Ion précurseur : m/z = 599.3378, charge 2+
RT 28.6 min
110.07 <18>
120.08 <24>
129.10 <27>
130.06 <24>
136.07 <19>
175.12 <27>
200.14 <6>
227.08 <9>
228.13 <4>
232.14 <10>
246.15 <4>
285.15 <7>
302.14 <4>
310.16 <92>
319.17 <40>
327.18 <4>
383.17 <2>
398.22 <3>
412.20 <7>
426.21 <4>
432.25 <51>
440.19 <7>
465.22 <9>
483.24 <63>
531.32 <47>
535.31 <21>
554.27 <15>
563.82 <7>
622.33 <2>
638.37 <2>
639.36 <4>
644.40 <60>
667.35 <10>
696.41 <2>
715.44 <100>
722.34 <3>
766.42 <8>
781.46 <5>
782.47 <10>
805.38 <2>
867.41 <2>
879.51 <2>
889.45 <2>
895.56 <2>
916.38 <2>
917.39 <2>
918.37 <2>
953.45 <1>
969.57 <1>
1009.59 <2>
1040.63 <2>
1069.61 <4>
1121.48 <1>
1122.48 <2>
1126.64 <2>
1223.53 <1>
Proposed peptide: AGK[+226.0776]ALVISGR
Reliability: highly likely
Alternatives: n/a
Molecular formula: C52H92N16O14S | Cleavages seen: 9 of 9 | Source protein: Zinc finger CCCH domain-containing protein 15 (ZC3H15, Q8WU90) | Residues: 283-292 | Species: Homo sapiens | Measured neutral mass: 1196.661 Da | Order taken from the database: none
Fragment annotation: {"175.12": "y1", "232.14": "y2", "302.14": "y3-NH3", "319.17": "y3", "398.22": "internal K[+226.0776]A-CO", "412.20": "internal GK[+226.0776]", "426.21": "internal K[+226.0776]A", "432.25": "y4", "465.22": "b3-H2O", "483.24": "b3", "531.32": "y5", "535.31": "y8++", "554.27": "b4", "563.82": "y9++", "638.37": "internal K[+226.0776]ALV", "639.36": "a5", "644.40": "y6", "667.35": "b5", "715.44": "y7", "766.42": "b6", "879.51": "b7", "1069.61": "y8", "1126.64": "y9"}

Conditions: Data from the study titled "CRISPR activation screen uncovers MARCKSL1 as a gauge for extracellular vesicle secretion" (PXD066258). The analysed material came from Homo sapiens. The proteins were cleaved with trypsin. Fragmentation method: HCD.